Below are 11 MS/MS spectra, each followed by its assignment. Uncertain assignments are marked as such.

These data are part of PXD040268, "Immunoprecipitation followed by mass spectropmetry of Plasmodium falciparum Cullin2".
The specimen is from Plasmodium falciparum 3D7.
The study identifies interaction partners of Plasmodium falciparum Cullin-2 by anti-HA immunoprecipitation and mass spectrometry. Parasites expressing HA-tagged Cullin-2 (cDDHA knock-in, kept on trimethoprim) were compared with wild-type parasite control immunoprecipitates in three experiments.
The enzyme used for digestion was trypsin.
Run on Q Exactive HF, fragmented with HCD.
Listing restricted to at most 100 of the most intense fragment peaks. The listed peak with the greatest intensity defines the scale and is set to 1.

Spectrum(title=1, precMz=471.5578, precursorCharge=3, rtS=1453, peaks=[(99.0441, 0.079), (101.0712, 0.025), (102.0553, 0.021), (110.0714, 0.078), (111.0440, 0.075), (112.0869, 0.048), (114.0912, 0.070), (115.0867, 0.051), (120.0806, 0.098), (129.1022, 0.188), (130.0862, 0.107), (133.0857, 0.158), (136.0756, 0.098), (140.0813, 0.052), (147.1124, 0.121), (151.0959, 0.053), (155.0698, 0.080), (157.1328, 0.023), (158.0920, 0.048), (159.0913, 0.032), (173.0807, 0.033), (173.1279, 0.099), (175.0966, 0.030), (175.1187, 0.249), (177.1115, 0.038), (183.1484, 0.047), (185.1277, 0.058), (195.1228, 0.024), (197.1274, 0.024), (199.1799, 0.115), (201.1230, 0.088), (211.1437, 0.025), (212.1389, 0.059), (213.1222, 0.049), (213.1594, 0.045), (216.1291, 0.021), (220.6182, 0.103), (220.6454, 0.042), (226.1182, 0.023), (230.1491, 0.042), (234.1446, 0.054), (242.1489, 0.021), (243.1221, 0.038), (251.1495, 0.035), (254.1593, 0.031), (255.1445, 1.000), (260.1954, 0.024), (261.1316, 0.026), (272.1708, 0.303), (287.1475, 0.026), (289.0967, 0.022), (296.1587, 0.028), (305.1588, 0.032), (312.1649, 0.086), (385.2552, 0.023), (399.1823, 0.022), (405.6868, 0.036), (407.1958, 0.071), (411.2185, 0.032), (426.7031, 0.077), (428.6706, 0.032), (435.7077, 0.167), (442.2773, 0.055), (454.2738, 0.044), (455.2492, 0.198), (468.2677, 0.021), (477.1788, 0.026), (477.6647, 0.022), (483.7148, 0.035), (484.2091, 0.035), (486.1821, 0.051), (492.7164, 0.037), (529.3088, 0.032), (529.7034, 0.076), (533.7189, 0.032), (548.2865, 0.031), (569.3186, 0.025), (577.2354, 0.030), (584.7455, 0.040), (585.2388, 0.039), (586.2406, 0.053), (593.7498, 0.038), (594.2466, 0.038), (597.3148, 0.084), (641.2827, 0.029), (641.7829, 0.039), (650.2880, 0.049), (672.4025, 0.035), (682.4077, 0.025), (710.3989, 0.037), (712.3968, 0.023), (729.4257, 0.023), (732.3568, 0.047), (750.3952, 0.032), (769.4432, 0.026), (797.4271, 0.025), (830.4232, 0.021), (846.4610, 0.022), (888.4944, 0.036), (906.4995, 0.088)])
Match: ILSDIELNENSK plus a calcium ion in place of two protons (+37.947 Da), site not determined
How sure: 40%
Observed mass: 1411.652 Da
Explained peaks: {"147.1124": "y1", "234.1446": "y2", "492.7164": "y8++", "593.7498": "y10++", "650.2880": "y11++", "129.1022": "y1-H2O", "130.0862": "y1-NH3", "483.7148": "y8-H2O++", "484.2091": "y8-NH3++", "584.7455": "y10-H2O++", "585.2388": "y10-NH3++", "641.2827": "y11-H2O++", "641.7829": "y11-NH3++", "411.2185": "b4-H2O", "199.1799": "a2", "102.0553": "imm. E", "594.2466": "y10++ isotope"}

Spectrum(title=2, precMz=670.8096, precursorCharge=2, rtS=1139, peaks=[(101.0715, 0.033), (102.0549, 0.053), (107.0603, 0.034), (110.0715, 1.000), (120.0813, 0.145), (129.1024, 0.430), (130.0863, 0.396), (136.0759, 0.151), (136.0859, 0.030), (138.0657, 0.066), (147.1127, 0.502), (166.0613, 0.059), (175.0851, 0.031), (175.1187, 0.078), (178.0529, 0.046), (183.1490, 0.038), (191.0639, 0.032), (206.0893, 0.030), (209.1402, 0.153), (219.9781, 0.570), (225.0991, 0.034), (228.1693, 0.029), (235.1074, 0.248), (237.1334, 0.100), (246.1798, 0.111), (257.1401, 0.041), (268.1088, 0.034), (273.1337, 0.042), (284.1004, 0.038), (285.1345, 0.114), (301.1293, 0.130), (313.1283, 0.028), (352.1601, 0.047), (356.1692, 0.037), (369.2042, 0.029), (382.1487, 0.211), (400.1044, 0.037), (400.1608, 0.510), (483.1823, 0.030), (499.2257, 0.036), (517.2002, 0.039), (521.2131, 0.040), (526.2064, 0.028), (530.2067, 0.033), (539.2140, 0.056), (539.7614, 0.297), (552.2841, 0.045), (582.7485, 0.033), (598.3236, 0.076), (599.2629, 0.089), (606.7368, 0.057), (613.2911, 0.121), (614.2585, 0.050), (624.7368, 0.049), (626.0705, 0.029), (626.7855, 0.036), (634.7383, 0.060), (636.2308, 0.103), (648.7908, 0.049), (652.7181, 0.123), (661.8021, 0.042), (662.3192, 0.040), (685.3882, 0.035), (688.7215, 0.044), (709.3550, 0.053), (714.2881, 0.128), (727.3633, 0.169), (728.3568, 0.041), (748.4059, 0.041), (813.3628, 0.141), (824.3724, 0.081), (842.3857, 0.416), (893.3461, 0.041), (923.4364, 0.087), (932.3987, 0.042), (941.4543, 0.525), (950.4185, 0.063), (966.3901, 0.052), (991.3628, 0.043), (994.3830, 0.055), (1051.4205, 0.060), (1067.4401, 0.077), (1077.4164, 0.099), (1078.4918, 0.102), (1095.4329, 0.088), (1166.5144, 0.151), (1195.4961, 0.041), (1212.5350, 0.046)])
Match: DFHVDEQTTVK + a sodium ion in place of a proton (+21.982 Da) (site open)
How sure: 90%
Protein's organism: Bos taurus; Observed mass: 1339.605 Da
Explained peaks: {"147.1127": "y1", "246.1798": "y2", "727.3633": "y6", "842.3857": "y7", "941.4543": "y8", "539.7614": "y9++", "613.2911": "y10++", "400.1608": "b3", "499.2257": "b4", "614.2585": "b5", "893.3461": "b7", "994.3830": "b8", "1095.4329": "b9", "129.1024": "y1-H2O", "130.0863": "y1-NH3", "228.1693": "y2-H2O", "709.3550": "y6-H2O", "824.3724": "y7-H2O", "923.4364": "y8-H2O", "382.1487": "b3-H2O", "1077.4164": "b9-H2O", "539.2140": "b9-H2O++", "235.1074": "a2", "966.3901": "a8", "1067.4401": "a9", "661.8021": "prec-H2O++", "209.1402": "internal HV-CO", "237.1334": "internal HV", "257.1401": "internal FH-CO", "285.1345": "internal FH", "352.1601": "internal HVD", "101.0715": "imm. Q", "110.0715": "imm. H", "120.0813": "imm. F"}

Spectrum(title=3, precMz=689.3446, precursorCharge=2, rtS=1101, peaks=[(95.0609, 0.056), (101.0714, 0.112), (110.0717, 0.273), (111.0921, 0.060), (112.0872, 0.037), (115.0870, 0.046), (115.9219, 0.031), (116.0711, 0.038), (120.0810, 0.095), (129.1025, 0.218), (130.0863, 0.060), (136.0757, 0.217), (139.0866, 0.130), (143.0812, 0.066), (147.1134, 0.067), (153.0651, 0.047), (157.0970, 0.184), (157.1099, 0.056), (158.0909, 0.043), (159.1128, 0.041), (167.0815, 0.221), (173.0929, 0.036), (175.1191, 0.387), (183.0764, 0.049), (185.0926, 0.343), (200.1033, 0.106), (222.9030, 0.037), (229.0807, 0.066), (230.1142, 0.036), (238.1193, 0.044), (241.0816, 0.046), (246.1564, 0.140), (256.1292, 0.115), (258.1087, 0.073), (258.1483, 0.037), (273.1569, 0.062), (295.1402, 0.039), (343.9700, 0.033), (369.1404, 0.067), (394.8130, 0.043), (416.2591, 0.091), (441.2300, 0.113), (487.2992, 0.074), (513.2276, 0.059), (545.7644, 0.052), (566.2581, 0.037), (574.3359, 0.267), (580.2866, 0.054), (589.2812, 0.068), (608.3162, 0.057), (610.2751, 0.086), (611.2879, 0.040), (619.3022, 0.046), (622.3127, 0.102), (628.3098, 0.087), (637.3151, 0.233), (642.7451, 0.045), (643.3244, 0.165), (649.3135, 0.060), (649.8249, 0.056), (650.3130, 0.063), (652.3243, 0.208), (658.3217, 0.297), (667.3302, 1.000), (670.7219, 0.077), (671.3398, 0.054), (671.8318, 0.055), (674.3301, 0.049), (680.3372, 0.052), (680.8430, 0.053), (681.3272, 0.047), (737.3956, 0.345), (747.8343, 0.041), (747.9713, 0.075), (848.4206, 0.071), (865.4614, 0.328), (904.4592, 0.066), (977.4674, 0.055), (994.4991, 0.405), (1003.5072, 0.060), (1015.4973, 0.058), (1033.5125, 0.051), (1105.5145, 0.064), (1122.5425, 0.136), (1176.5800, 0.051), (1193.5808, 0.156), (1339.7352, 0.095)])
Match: (ac)-AAAQEQYSAAVAR
How sure: 80%
Observed mass: 1376.675 Da
Explained peaks: {"175.1191": "y1", "246.1564": "y2", "416.2591": "y4", "487.2992": "y5", "574.3359": "y6", "737.3956": "y7", "865.4614": "y8", "994.4991": "y9", "1122.5425": "y10", "1193.5808": "y11", "185.0926": "b2", "256.1292": "b3", "513.2276": "b5", "157.1099": "y1-H2O", "158.0909": "y1-NH3", "848.4206": "y8-NH3", "977.4674": "y9-NH3", "1105.5145": "y10-NH3", "1176.5800": "y11-NH3", "167.0815": "b2-H2O", "238.1193": "b3-H2O", "157.0970": "a2", "680.3372": "prec-H2O++", "230.1142": "internal SAA", "101.0714": "imm. Q", "112.0872": "imm. R-NH3", "136.0757": "imm. Y", "680.8430": "prec-H2O++ isotope"}

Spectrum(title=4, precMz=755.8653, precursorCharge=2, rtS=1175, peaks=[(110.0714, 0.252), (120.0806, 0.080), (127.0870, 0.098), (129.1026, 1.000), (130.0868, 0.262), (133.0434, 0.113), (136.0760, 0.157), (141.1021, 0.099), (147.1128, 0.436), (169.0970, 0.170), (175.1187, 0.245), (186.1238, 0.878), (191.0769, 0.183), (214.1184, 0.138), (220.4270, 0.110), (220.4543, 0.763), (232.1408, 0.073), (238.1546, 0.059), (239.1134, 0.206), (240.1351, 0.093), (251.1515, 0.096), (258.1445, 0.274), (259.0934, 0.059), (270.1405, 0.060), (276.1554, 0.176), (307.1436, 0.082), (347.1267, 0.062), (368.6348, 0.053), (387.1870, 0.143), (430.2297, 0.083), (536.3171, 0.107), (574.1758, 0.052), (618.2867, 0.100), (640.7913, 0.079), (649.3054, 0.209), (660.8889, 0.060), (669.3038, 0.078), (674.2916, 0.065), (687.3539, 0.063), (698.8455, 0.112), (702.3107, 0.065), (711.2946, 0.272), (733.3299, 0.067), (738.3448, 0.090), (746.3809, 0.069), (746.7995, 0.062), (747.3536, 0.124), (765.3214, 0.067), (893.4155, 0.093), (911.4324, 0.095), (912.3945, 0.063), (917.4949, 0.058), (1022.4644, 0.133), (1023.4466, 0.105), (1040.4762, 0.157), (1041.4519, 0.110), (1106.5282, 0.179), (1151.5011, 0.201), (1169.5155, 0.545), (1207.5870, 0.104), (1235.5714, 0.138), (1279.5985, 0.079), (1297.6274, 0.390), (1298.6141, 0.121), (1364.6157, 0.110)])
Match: NVKEEEILEEEK with a sodium ion in place of a proton (+21.982 Da); the site is not settled
How sure: 90%
Protein's organism: Plasmodium falciparum; Observed mass: 1509.716 Da
Explained peaks: {"147.1128": "y1", "276.1554": "y2", "669.3038": "y5", "911.4324": "y7", "1040.4762": "y8", "1169.5155": "y9", "1297.6274": "y10", "649.3054": "y10++", "698.8455": "y11++", "214.1184": "b2", "1106.5282": "b9", "1235.5714": "b10", "618.2867": "b10++", "1364.6157": "b11", "129.1026": "y1-H2O", "130.0868": "y1-NH3", "258.1445": "y2-H2O", "387.1870": "y3-H2O", "893.4155": "y7-H2O", "1022.4644": "y8-H2O", "1023.4466": "y8-NH3", "1151.5011": "y9-H2O", "1279.5985": "y10-H2O", "640.7913": "y10-NH3++", "674.2916": "b11-NH3++", "186.1238": "a2", "1207.5870": "a10", "747.3536": "prec-NH3++", "259.0934": "internal EE"}

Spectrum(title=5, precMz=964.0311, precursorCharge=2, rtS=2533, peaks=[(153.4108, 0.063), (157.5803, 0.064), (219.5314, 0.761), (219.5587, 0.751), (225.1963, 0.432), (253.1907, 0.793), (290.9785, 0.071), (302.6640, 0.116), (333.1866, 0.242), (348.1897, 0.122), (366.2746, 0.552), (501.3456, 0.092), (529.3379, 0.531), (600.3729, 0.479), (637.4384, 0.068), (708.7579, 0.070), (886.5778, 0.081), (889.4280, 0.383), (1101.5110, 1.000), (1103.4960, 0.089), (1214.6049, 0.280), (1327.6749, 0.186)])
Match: (+26)-LLIYAILPDGEVVGDSAR
How sure: 40%
Observed mass: 1926.048 Da
Explained peaks: {"333.1866": "y3", "889.4280": "y9", "1101.5110": "y11", "1214.6049": "y12", "1327.6749": "y13", "253.1907": "b2", "366.2746": "b3", "529.3379": "b4", "600.3729": "b5", "225.1963": "a2", "348.1897": "internal IYA"}

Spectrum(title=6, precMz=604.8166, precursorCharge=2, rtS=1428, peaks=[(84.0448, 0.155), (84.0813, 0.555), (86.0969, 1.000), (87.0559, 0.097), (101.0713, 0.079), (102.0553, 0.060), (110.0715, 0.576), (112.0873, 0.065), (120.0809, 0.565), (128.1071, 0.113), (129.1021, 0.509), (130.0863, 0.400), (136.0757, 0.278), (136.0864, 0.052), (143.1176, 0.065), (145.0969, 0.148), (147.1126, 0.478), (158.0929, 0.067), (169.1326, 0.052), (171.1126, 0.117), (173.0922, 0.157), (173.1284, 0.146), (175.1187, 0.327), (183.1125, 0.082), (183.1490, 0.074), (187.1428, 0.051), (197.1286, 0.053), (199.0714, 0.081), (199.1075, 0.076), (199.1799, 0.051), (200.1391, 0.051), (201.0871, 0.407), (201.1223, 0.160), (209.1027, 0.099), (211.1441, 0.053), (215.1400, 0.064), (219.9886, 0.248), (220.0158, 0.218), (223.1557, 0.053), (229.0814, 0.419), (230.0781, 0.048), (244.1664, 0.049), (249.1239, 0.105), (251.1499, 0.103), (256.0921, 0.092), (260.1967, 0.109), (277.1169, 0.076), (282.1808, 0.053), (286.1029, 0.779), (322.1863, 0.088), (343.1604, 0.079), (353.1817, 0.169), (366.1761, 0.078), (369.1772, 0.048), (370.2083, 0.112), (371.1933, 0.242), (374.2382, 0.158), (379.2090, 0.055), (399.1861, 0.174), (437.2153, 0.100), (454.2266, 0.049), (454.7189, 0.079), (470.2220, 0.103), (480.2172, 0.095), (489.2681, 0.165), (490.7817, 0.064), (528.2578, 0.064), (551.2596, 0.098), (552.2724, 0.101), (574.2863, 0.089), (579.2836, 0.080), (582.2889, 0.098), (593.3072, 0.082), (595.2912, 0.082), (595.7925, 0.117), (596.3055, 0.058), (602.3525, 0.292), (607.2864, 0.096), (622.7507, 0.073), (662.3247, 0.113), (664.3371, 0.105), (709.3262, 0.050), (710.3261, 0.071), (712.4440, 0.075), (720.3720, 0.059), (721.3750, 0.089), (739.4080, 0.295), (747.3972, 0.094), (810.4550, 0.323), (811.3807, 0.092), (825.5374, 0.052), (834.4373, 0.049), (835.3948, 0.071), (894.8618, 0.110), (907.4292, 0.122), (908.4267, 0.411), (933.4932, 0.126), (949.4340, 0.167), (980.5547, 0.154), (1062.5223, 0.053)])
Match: DKNINLDNLK plus a sodium ion in place of a proton (+21.982 Da), site not determined
How sure: 90%
Protein's organism: Plasmodium falciparum; Observed mass: 1207.619 Da
Explained peaks: {"147.1126": "y1", "260.1967": "y2", "374.2382": "y3", "489.2681": "y4", "602.3525": "y5", "607.2864": "b5", "720.3720": "b6", "835.3948": "b7", "949.4340": "b8", "1062.5223": "b9", "129.1021": "y1-H2O", "130.0863": "y1-NH3", "579.2836": "a5", "596.3055": "prec-NH3++", "84.0813": "imm. K-NH3", "86.0969": "imm. L/I", "87.0559": "imm. N"}

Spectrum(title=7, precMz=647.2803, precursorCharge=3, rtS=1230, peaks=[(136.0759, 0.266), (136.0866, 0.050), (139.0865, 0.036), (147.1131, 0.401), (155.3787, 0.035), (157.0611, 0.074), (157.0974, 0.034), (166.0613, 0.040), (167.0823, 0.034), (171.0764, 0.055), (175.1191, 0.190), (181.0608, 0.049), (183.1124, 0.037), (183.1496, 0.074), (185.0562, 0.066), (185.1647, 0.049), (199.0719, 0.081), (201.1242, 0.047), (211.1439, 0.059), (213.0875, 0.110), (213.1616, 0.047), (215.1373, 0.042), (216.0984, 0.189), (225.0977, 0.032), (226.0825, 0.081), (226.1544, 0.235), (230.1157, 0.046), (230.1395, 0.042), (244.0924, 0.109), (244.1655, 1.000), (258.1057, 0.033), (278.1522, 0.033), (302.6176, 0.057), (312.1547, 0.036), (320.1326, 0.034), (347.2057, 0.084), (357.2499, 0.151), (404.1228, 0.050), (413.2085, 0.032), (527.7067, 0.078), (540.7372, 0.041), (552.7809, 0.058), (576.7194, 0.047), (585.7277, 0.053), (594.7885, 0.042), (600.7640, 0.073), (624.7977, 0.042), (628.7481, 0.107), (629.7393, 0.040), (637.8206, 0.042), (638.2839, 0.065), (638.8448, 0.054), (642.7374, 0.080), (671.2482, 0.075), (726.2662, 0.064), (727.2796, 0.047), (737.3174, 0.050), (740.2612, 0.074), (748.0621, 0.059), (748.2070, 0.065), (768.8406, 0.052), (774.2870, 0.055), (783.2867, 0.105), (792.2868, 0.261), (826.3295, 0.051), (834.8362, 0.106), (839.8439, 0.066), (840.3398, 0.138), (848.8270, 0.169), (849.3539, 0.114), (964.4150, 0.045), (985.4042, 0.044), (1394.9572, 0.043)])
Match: NEC(cam)FLSHKDDSPDLPK + a potassium ion in place of a proton (+37.956 Da) (site open)
How sure: 40%
Observed mass: 1938.819 Da
Explained peaks: {"147.1131": "y1", "244.1655": "y2", "357.2499": "y3", "244.0924": "b2", "404.1228": "b3", "642.7374": "b10++", "792.2868": "b13++", "848.8270": "b14++", "226.1544": "y2-H2O", "226.0825": "b2-H2O", "576.7194": "b9-NH3++", "726.2662": "b12-NH3++", "783.2867": "b13-H2O++", "216.0984": "a2", "183.1124": "internal LS-H2O", "183.1496": "internal LP-CO", "201.1242": "internal LS", "211.1439": "internal LP", "213.0875": "internal PD", "225.0977": "internal SH"}

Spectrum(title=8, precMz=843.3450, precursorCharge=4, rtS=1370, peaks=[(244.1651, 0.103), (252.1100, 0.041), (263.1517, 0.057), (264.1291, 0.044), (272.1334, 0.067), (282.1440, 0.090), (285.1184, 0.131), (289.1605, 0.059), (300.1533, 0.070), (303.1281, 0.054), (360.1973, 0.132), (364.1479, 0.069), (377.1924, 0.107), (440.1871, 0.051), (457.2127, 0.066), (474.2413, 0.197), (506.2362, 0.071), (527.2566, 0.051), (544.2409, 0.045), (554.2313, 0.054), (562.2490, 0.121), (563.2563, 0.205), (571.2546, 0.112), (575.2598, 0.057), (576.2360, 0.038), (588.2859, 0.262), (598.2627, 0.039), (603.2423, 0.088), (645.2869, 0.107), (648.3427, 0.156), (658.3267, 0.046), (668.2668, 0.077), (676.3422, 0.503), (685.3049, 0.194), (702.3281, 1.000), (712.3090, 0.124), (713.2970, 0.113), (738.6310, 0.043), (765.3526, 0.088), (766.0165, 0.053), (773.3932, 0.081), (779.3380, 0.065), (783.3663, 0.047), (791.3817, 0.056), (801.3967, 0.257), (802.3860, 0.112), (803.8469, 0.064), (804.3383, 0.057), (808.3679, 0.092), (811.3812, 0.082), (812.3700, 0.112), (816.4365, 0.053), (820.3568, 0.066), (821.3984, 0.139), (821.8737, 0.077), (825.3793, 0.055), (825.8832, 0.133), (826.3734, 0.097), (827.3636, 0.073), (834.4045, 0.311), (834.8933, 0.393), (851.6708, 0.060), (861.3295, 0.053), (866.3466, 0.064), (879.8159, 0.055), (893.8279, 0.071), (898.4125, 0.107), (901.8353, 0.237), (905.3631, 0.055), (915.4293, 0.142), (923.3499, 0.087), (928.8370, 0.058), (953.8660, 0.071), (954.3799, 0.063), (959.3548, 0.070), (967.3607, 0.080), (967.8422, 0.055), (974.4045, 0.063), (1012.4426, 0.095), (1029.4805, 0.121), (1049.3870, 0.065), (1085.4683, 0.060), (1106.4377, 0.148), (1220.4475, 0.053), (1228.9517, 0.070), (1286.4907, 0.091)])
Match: NSTYHNSTSNMNINADMYGSTNNVNNNANR, carrying a potassium ion in place of a proton (+37.956 Da) at an undetermined site
How sure: 90%
Protein's organism: Plasmodium falciparum; Observed mass: 3369.351 Da
Explained peaks: {"289.1605": "y2", "360.1973": "y3", "474.2413": "y4", "588.2859": "y5", "702.3281": "y6", "801.3967": "y7", "915.4293": "y8", "1029.4805": "y9", "861.3295": "y15++", "953.8660": "y17++", "303.1281": "b3", "603.2423": "b5", "804.3383": "b7", "905.3631": "b8", "1106.4377": "b10", "901.8353": "b16++", "967.3607": "b17++", "272.1334": "y2-NH3", "457.2127": "y4-NH3", "571.2546": "y5-NH3", "685.3049": "y6-NH3", "898.4125": "y8-NH3", "1012.4426": "y9-NH3", "285.1184": "b3-H2O", "974.4045": "b9-H2O", "1220.4475": "b11-NH3", "252.1100": "internal HN", "440.1871": "internal HNST"}

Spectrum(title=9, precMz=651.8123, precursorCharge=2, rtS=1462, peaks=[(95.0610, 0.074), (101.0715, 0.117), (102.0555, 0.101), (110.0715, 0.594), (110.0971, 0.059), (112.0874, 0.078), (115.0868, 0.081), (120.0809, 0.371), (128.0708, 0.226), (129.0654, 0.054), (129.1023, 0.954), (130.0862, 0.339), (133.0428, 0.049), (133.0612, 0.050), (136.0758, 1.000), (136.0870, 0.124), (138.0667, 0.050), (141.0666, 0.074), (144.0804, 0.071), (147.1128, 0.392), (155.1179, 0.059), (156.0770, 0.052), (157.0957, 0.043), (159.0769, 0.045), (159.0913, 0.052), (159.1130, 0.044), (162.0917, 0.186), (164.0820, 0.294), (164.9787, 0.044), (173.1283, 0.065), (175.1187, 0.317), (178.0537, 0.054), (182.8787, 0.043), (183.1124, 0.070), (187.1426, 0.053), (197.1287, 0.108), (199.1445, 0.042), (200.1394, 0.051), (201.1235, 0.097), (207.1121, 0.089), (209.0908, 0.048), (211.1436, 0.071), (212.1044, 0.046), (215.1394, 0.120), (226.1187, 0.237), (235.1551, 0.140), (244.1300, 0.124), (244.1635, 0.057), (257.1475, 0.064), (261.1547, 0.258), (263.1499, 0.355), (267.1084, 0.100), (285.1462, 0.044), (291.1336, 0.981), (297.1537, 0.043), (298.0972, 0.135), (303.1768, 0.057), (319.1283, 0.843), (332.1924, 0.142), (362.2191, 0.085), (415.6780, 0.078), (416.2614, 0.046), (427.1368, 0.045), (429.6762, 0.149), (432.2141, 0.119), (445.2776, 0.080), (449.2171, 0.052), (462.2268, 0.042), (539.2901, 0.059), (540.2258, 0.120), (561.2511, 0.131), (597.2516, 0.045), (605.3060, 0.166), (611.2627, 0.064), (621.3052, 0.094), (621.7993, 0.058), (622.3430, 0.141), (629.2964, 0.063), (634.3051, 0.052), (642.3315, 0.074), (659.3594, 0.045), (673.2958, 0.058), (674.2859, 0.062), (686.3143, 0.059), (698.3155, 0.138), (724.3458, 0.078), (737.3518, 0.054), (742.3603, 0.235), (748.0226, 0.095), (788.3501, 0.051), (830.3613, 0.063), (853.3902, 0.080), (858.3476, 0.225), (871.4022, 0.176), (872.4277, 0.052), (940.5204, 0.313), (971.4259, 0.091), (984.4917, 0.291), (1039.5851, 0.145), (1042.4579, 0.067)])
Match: (+26)-YEIEHC(cam)LANK
How sure: 90%
Precursor error: +2.0 ppm; Cleavages seen: 8 of 9; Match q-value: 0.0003; Protein's organism: Bos taurus; Observed mass: 1301.610 Da; Stretches of unproven order: Y1-E2
Explained peaks: {"147.1128": "y1", "261.1547": "y2", "332.1924": "y3", "445.2776": "y4", "605.3060": "y5", "742.3603": "y6", "871.4022": "y7", "984.4917": "y8", "319.1283": "b2", "432.2141": "b3", "561.2511": "b4", "698.3155": "b5", "858.3476": "b6", "429.6762": "b6++", "971.4259": "b7", "1042.4579": "b8", "129.1023": "y1-H2O", "130.0862": "y1-NH3", "244.1300": "y2-NH3", "853.3902": "y7-H2O", "162.0917": "a1", "291.1336": "a2", "267.1084": "internal EH", "298.0972": "internal HC(cam)", "427.1368": "internal EHC(cam)", "540.2258": "internal IEHC(cam)", "102.0555": "imm. E", "110.0715": "imm. H", "133.0428": "imm. C(cam)", "136.0758": "imm. Y"}

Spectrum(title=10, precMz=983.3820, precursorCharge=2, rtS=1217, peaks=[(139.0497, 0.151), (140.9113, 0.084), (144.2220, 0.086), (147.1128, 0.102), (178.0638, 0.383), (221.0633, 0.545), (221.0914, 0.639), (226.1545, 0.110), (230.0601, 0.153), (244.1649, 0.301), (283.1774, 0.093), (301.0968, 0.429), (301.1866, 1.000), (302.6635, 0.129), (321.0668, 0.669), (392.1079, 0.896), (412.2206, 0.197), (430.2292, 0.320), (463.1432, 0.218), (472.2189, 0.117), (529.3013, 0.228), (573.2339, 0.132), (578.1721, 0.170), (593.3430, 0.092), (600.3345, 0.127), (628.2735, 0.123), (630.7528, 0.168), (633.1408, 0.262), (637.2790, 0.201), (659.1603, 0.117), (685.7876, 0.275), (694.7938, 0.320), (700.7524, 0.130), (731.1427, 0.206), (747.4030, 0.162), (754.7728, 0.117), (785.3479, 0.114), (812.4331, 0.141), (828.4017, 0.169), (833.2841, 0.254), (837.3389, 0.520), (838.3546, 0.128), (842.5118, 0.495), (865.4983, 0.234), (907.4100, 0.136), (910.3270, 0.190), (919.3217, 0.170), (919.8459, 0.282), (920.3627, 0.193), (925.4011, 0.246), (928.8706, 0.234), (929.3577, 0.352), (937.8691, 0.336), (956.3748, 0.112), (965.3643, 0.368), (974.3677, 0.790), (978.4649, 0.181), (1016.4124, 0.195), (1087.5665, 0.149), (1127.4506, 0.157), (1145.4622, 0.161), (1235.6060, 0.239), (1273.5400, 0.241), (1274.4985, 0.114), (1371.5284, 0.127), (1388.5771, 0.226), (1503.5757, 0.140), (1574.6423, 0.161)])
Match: C(cam)C(cam)AADDKEAC(cam)FAVEGPK and a potassium ion in place of a proton (+37.956 Da), position not fixed by the fragments
How sure: 90%
Protein's organism: Bos taurus; Observed mass: 1964.749 Da
Explained peaks: {"147.1128": "y1", "244.1649": "y2", "301.1866": "y3", "430.2292": "y4", "529.3013": "y5", "600.3345": "y6", "747.4030": "y7", "978.4649": "y9", "1145.4622": "y10", "573.2339": "y10++", "1273.5400": "y11", "637.2790": "y11++", "1388.5771": "y12", "694.7938": "y12++", "1574.6423": "y14", "321.0668": "b2", "392.1079": "b3", "463.1432": "b4", "578.1721": "b5", "833.2841": "b14++", "910.3270": "b16++", "226.1545": "y2-H2O", "283.1774": "y3-H2O", "412.2206": "y4-H2O", "1127.4506": "y10-H2O", "628.2735": "y11-H2O++", "685.7876": "y12-H2O++", "974.3677": "prec-H2O++"}

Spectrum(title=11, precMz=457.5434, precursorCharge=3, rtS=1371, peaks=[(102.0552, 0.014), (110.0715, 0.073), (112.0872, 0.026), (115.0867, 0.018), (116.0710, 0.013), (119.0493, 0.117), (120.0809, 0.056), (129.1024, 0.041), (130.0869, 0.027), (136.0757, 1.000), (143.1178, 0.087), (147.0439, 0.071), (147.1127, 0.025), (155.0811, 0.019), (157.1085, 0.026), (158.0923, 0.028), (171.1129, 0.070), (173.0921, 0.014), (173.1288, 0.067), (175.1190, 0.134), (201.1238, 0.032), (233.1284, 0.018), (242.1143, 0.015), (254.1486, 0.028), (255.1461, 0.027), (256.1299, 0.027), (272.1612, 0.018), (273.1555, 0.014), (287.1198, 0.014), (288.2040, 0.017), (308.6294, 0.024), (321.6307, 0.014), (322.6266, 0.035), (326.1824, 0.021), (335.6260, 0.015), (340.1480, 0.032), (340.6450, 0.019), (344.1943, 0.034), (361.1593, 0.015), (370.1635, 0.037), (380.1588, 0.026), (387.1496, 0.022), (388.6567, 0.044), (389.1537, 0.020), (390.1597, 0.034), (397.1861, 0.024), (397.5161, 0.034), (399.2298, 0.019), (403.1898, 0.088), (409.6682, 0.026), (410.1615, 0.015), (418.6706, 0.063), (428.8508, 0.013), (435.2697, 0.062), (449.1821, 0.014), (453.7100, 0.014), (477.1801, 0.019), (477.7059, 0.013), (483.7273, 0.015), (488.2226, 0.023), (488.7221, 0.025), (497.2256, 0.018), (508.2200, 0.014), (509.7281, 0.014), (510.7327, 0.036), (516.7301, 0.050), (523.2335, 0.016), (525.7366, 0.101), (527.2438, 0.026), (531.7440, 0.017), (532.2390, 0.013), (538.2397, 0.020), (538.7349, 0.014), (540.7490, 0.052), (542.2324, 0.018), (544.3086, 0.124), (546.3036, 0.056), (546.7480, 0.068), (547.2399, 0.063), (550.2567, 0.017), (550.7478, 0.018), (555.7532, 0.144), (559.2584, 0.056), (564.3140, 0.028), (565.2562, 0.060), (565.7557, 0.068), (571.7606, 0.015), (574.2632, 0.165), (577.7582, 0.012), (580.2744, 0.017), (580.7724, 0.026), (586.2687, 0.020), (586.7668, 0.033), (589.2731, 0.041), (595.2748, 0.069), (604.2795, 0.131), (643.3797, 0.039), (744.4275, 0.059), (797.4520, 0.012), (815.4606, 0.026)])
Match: YPGSINHEFLR plus a calcium ion in place of two protons (+37.947 Da), site not determined
How sure: 90%
Protein's organism: Plasmodium falciparum; Observed mass: 1369.608 Da
Explained peaks: {"175.1190": "y1", "288.2040": "y2", "435.2697": "y3", "370.1635": "y5++", "483.7273": "y7++", "527.2438": "y8++", "555.7532": "y9++", "604.2795": "y10++", "403.1898": "y10+++", "157.1085": "y1-H2O", "158.0923": "y1-NH3", "361.1593": "y5-H2O++", "418.6706": "y6-NH3++", "546.7480": "y9-H2O++", "547.2399": "y9-NH3++", "595.2748": "y10-H2O++", "233.1284": "a2", "155.0811": "internal PG", "173.1288": "internal SI-CO", "201.1238": "internal SI", "242.1143": "internal PGS", "110.0715": "imm. H", "112.0872": "imm. R-NH3", "120.0809": "imm. F", "136.0757": "imm. Y"}